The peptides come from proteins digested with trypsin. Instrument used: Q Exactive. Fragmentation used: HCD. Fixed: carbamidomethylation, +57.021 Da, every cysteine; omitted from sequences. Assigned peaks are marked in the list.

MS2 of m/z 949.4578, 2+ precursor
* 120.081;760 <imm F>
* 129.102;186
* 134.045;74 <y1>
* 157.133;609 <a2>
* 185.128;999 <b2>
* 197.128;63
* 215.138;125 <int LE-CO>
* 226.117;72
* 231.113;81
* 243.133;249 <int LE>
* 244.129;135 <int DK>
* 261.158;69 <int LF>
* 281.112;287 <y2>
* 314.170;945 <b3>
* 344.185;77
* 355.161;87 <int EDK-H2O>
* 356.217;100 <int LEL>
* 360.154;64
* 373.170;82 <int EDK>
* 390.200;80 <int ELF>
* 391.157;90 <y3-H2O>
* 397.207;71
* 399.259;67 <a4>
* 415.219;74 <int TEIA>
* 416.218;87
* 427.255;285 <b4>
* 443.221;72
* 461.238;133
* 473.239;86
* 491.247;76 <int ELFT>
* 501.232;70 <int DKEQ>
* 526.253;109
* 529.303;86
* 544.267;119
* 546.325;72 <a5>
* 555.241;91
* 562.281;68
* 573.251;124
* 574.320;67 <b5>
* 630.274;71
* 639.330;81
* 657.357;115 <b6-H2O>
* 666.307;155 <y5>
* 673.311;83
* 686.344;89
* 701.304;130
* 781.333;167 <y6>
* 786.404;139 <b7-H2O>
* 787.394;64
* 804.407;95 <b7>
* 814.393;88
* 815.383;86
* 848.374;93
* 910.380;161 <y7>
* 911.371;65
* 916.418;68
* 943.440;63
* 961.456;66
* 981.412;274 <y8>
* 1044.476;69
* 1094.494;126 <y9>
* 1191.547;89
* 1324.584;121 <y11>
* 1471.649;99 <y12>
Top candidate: ALELFTEIAEDKEQFD [near certain]
Modifications: none; Theoretical neutral mass: 1896.8993 Da; Termini: one end was not made by the enzyme; Order not fixed by the main ion series: A1-L2, T6-E7, K12-Q14